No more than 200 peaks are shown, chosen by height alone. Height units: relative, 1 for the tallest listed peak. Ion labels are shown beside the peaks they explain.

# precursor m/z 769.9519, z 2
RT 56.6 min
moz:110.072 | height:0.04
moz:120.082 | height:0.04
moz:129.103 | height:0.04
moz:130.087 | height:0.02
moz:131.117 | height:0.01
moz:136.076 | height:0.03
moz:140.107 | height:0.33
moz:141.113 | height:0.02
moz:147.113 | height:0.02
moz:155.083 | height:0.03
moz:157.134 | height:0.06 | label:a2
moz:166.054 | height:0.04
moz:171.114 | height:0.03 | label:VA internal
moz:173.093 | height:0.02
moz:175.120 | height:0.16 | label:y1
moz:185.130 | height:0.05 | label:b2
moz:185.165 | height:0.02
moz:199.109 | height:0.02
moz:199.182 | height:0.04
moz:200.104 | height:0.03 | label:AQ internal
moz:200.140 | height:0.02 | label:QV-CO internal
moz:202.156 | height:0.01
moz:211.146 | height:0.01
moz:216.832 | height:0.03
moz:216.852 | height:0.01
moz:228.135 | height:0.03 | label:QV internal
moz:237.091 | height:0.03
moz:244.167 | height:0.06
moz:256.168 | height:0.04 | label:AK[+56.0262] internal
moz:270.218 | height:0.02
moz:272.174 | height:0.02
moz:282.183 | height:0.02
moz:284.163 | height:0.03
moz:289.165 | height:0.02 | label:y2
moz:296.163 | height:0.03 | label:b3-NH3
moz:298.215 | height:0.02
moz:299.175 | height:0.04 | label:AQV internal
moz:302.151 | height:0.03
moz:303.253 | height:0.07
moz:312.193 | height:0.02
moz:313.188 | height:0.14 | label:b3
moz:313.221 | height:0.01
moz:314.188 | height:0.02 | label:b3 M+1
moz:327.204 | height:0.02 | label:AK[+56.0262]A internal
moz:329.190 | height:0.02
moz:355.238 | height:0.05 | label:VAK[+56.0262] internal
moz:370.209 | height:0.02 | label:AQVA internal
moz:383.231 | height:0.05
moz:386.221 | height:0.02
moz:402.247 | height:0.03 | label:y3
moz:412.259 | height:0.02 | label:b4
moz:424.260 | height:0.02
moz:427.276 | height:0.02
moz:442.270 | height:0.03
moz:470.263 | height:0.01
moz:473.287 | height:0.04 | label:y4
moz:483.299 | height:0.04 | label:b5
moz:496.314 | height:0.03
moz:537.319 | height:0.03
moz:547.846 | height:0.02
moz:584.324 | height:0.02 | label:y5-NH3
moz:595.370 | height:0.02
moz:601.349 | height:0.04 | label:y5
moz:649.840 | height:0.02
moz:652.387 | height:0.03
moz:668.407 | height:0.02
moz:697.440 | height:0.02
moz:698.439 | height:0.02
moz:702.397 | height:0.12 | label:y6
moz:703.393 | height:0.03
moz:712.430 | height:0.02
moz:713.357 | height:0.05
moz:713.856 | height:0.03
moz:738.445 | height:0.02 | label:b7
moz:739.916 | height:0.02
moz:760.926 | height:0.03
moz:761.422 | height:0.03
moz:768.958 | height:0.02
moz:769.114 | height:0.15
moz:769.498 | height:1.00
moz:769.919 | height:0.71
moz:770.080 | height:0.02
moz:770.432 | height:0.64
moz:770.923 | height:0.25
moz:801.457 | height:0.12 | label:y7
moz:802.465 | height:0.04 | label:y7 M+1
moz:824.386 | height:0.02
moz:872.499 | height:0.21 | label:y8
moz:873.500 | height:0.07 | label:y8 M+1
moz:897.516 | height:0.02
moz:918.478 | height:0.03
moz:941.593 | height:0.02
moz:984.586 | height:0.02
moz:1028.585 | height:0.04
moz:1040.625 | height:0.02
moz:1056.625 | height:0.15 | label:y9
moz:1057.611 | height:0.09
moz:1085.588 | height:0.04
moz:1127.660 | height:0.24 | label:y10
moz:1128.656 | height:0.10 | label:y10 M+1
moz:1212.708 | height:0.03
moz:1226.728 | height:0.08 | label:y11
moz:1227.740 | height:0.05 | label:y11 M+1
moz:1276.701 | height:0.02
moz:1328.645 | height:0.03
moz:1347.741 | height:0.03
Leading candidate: LAQVAK[+56.0262]AVTQALNR, 90%
Molecular formula: C67H119N21O20; Calculated mass: 1537.8940 Da; Precursor mass error: -3.1 ppm; Matched intensity: 31%; Cleavages seen: 12 of 13; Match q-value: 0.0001; Species: Homo sapiens

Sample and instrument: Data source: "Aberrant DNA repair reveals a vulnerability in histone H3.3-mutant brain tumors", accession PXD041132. Organism of origin: Homo sapiens. Sample details: strain: U2OS; material: cells (histone gel bands from total extract). The protease here was trypsin. Tandem mass spectra were obtained on Q Exactive HF by means of HCD fragmentation.